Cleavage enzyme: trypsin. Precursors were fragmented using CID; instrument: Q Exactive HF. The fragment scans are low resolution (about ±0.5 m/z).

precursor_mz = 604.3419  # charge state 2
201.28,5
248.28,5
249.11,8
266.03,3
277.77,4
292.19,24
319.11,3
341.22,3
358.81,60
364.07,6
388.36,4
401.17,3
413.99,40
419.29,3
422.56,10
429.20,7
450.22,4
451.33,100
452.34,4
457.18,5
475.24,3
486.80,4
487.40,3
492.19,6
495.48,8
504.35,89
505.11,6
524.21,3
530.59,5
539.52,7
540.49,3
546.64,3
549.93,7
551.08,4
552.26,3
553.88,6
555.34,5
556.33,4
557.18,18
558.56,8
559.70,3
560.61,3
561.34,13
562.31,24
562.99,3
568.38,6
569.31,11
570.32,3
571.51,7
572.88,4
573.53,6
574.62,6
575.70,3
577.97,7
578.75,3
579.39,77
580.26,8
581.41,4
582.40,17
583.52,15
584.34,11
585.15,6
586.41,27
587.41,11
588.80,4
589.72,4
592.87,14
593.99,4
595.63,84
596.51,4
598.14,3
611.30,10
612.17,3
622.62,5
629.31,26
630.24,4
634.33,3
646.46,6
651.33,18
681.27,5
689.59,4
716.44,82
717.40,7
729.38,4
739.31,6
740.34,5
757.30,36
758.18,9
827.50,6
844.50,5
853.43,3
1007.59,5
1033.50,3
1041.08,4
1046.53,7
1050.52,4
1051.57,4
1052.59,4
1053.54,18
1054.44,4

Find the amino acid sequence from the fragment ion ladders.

The precursor ion at m/z 604.3419 carries charge 2+, so its neutral mass is 1206.669 Da.

y ladder, read from the C-terminal end, beginning with water plus a proton (19.018):
y1 451.33: +432.31 = K(+304.21)
y2 579.39: +128.06 = Q
y3 716.44: +137.05 = H
y4 844.50: +128.06 = Q
y5 1007.59: +163.09 = Y
Last y ion to MH+: 200.09 = a gap that fits A + E, or L/I + S, or T + V (order open)

The b-ion series, read from the N-terminus, with a start of 1.007 (one proton):
b(n) 492.19: +491.18 = a gap (residues unknown)
b(n) 629.31: +137.12 = H
b(n) 757.30: +127.99 = Q
How far from the last b ion to MH+ minus water? 432.37 = K(+304.21)

What the steps support is {200.09}YQHQK[+304.2071]; they leave the rest open.

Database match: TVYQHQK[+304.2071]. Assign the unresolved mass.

200.09: TV, 200.116 by calculation
Total: 1206.668 Da calculated, 1206.669 Da from the precursor.

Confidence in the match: 0.99
Interpreted peaks:
y1	451.33
y1 isotope	452.34
b4-NH3	475.24
b4	492.19
y5^2	504.35
y2-H2O	561.34
y2-NH3	562.31
y2	579.39
y2 isotope	580.26
precursor-H2O^2	595.63
b5-H2O	611.30
b5-H2O isotope	612.17
b5	629.31
b5 isotope	630.24
y3	716.44
y3 isotope	717.40
b6-H2O	739.31
b6	757.30
b6 isotope	758.18
y4-NH3	827.50
y4	844.50
y5	1007.59